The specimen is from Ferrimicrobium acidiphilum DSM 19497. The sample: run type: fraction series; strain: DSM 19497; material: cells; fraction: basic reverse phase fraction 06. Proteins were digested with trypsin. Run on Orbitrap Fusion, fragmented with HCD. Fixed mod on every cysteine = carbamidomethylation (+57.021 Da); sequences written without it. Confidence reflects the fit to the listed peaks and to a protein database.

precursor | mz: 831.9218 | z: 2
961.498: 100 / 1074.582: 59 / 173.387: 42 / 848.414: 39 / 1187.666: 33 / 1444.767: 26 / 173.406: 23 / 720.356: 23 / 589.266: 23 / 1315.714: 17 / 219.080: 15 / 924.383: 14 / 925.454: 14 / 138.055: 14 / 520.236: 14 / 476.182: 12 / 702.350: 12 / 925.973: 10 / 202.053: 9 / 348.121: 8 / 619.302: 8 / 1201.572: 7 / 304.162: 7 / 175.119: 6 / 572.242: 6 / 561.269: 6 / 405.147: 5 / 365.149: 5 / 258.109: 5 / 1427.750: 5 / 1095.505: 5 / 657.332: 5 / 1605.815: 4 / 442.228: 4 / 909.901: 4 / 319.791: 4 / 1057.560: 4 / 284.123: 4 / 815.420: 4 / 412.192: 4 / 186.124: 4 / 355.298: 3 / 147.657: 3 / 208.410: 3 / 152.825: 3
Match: AM(ox)EQLILQTVSEER 0.99
Chemical formula: C69H119N19O26S | Calculated mass: 1661.8294 Da | Share of listed intensity explained: 70% | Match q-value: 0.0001 | Source protein: Acetophenone carboxylase delta subunit (apc4, A0A0D8FXP2) | Organism: Ferrimicrobium acidiphilum | Measured neutral mass: 1661.829 Da | Stretches of unproven order: A1-M2, S11-E12
Matched peaks:
- 175.119: y1+
- 304.162: y2+
- 520.236: y4+
- 619.302: y5+
- 720.356: y6+
- 848.414: y7+
- 961.498: y8+
- 1074.582: y9+
- 1187.666: y10+
- 1315.714: y11+
- 1444.767: y12+
- 219.080: b2+
- 348.121: b3+
- 476.182: b4+
- 589.266: b5+
- 702.350: b6+
- 1057.560: y9-NH3+
- 1427.750: y12-NH3+
- 284.123: b3-CH4SO+
- 572.242: b5-NH3+
- 561.269: a5+
- 258.109: int(EQ)
- 405.147: int(M(ox)EQ)